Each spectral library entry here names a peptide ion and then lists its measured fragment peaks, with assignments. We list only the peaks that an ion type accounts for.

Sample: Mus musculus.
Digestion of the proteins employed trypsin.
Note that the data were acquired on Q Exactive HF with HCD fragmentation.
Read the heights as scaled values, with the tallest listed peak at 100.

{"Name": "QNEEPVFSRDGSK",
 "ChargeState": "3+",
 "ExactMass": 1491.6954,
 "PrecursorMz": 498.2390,
 "ions": [[101.071, 28, "a1"], [102.055, 39, "imm E"], [120.081, 27, "imm F"], [129.102, 100, "y1-H2O"], [130.086, 73, "y1-NH3"], [147.113, 97, "y1"], [225.098, 15, "b2-H2O"], [226.082, 18, "b2-NH3"], [291.167, 15, "y3"], [355.125, 18, "b3-NH3"], [398.699, 23, "y7++"], [483.181, 29, "b4-H2O"], [492.234, 50, "parent-H2O+++"], [552.281, 17, "y10-H2O++"], [616.797, 21, "y11-H2O++"], [649.326, 24, "y6"], [679.307, 17, "b6-H2O"], [778.380, 14, "y7-H2O"], [796.395, 77, "y7"], [895.462, 14, "y8"], [992.514, 21, "y9"]]}
Assignment confidence: 0.99